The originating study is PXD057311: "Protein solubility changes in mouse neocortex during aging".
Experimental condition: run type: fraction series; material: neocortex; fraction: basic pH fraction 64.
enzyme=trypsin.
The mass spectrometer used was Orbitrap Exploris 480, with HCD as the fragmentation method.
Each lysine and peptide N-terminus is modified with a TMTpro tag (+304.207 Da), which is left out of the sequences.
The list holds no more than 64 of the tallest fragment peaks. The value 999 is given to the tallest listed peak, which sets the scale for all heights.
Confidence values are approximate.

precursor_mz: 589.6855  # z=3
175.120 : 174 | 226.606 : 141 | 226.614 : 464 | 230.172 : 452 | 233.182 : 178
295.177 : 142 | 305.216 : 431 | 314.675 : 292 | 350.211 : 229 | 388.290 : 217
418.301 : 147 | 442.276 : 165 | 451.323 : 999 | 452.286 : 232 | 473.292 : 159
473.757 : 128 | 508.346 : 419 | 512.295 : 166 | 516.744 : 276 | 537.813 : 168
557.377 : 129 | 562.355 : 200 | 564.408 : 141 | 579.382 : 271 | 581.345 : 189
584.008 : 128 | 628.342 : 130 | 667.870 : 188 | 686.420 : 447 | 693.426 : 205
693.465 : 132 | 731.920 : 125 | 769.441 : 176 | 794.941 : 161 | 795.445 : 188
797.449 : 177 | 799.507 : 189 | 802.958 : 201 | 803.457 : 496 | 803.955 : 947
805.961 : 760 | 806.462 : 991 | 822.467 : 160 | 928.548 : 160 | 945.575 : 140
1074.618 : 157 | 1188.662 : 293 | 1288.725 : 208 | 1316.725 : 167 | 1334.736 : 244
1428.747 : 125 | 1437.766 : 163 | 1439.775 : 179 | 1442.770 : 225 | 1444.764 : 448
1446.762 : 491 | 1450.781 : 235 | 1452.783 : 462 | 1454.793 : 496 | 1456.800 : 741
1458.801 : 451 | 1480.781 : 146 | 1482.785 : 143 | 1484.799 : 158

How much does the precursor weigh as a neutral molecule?
The calculation (m/z − 1.00728) × 3 returns 1766.035 Da.

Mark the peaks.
{"y_1": 451.323, "y_2": 579.382, "y_3": 693.426, "y_4": 822.467, "b_1": 418.301, "b_5": 945.575, "b_5++": 473.292, "b_6": 1074.618, "b_6++": 537.813, "b_7": 1188.662, "b_8": 1316.725, "y_2-NH3": 562.355, "b_2-NH3": 557.377, "b_3-NH3": 686.420, "b_4-NH3": 799.507, "b_5-NH3": 928.548, "a_8": 1288.725, "parent-NH3+++": 584.008, "whole tag": 305.216}

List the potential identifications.
LREIEENQK
Confidence: 0.99

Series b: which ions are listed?
b1, b5, b6, b7 and b8.

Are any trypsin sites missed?
1 altogether: after R2.